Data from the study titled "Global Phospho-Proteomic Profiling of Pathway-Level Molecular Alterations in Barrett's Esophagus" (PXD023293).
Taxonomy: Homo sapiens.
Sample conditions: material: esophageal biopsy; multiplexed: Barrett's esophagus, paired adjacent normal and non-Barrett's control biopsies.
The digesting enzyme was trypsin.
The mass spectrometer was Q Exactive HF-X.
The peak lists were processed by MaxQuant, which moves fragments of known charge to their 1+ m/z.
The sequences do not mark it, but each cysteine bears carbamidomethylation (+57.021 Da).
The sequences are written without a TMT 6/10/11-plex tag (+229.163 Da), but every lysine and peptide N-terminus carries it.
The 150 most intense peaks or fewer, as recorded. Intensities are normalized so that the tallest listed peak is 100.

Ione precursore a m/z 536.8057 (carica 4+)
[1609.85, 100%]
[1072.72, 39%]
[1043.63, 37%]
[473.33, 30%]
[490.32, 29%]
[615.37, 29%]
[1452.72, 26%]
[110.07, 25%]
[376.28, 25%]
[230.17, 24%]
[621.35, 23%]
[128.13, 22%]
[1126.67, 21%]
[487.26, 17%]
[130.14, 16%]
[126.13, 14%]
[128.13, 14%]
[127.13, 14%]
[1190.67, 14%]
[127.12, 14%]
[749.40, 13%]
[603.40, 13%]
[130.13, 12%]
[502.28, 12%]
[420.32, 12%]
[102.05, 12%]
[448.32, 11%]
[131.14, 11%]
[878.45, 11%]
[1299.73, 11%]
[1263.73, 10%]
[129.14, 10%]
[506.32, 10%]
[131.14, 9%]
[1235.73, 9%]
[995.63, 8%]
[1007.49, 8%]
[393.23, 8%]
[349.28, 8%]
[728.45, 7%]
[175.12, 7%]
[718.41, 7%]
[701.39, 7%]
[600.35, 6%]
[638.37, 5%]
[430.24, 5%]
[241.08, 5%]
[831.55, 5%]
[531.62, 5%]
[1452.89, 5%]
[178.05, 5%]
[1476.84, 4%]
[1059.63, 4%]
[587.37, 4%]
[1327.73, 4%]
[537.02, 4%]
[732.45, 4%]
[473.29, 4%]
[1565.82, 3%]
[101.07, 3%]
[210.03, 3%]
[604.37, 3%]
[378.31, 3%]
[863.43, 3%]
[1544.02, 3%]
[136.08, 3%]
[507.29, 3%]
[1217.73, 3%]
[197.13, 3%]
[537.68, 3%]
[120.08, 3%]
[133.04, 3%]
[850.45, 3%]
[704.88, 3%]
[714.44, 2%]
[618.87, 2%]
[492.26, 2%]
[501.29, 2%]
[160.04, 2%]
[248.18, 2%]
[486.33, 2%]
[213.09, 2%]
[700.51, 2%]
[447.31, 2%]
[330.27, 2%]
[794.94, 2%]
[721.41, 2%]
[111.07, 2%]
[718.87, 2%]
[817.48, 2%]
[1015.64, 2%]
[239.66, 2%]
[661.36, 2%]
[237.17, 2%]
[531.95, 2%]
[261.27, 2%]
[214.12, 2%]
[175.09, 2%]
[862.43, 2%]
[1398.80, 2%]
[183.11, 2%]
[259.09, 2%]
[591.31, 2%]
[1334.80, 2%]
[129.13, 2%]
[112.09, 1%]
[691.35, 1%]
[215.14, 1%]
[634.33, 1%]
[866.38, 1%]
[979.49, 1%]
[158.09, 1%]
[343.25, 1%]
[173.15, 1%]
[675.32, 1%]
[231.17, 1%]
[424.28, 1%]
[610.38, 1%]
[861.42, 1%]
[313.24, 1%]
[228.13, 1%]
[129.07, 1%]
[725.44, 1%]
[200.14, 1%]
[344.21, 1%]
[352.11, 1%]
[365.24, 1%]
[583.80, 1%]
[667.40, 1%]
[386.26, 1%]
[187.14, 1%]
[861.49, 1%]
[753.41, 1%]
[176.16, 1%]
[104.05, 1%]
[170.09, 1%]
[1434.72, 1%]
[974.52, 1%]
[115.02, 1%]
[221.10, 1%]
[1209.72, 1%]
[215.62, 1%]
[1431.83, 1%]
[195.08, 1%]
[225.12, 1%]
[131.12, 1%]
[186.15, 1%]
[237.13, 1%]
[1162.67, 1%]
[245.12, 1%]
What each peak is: 376.28 [y1]; 473.33 [y2]; 237.17 [y2^2]; 604.37 [y3]; 718.41 [y4]; 817.48 [y5]; 343.25 [b1]; 700.51 [b2]; 831.55 [b3]; 1043.63 [b5]; 1190.67 [b6]; 1327.73 [b7]; 701.39 [y4-NH3]; 1126.67 [b6-CH4SO]; 1263.73 [b7-CH4SO]; 1476.84 [b9-CH4SO]; 1015.64 [a5]; 1162.67 [a6]; 1299.73 [a7]; 104.05 [imm M]; 110.07 [imm H]; 230.17 [tag ion]; 126.13 [reporter]; 127.12 [reporter]; 127.13 [reporter]; 128.13 [reporter]; 128.13 [reporter]; 129.13 [reporter]; 129.14 [reporter]; 130.13 [reporter]; 130.14 [reporter]; 131.14 [reporter]; 131.14 [reporter]; 111.07 [imm H+i]; 231.17 [tag ion+i]
Sequence: LKMPDM(ox)HVNMPK (80%) or LKM(ox)PDMHVNMPK (15%)
The doubt is over which residue is modified.
From protein: Neuroblast differentiation-associated protein AHNAK (AHNAK, Q09666) | Position in protein: 3281-3292 | Measured neutral mass: 2143.194 Da